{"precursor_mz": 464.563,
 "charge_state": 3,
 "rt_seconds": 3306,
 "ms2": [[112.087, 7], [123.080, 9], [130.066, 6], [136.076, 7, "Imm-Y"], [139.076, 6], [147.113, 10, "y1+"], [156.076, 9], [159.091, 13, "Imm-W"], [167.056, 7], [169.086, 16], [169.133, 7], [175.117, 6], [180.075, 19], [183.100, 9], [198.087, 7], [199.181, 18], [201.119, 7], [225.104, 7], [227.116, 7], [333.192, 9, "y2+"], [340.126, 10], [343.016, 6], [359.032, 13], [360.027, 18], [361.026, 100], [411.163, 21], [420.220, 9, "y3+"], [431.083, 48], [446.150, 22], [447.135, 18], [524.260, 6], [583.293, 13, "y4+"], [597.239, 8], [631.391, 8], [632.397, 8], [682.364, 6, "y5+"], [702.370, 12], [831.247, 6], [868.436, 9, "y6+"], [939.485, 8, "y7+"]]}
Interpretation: LDSHAWVYSWK, secure
Chemical formula: C67H90N16O17
Theoretical neutral mass: 1390.6670 Da
Cleavages seen: 7 of 10
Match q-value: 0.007
Order not fixed by the main ion series: L1-H4

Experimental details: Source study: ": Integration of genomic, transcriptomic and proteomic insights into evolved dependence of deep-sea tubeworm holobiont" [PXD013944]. The sample: organism: Paraescarpia echinospica with endosymbiont; material: trophosome; setting: deep-sea cold seep. Enzyme: trypsin. Mass spectrometer: LTQ Orbitrap.